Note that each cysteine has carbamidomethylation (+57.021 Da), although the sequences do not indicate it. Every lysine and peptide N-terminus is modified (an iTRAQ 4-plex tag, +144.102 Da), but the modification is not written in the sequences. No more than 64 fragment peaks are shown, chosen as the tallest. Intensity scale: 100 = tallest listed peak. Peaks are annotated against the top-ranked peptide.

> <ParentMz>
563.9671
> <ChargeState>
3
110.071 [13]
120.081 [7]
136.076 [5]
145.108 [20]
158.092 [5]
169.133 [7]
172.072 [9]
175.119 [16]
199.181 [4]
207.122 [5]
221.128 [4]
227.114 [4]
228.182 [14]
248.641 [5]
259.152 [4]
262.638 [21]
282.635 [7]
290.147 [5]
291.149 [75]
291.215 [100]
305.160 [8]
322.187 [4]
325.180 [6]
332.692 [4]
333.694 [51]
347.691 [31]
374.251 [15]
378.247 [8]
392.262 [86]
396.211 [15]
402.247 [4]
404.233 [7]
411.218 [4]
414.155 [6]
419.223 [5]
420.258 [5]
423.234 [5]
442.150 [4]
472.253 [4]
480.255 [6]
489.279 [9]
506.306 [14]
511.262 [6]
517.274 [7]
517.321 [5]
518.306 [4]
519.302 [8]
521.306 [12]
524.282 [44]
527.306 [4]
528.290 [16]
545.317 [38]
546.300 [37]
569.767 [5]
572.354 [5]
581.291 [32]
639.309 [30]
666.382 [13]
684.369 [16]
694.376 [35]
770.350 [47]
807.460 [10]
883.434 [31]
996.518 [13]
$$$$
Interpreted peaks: y1+ +R = 175.119, y2+ +F = 322.187, y3+ +T = 423.234, y4+ +T = 524.282, y5+ +D = 639.309, y6+ +M = 770.350, y7+ +L = 883.434, y8+ +L = 996.518, b1+ +N = 259.152, b2+ +H = 396.211, b3++ +Q = 262.638, b4+ +G = 581.291, b4++ = 291.149, b5+ +L = 694.376, b5++ = 347.691, b6+ +L = 807.460, b6++ = 404.233, y1-NH3+ = 158.092, y2-NH3+ = 305.160, y9-H2O++ = 546.300, b4-NH3++ = 282.635, a5+ = 666.382, immonium H = 110.071, immonium F = 120.081, cleaved tag = 145.108
Putative peptide: NHQGLLLMDTTFR
Est. probability: 0.99
Modifications: only the fixed ones
Elemental formula: C71[13C]3H120N21[15N]O21S
Monoisotopic mass: 1688.8790 Da
Precursor mass error: +0.3 ppm
Matched intensity: 51%

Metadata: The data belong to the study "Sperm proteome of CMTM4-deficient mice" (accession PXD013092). The material is from Mus musculus. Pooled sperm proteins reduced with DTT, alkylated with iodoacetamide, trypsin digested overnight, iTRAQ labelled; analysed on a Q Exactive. Recorded for this sample: material: sperm; itraq mix: Cmtm4 knockout and wild type. Digested with trypsin. The instrument in this experiment was Q Exactive.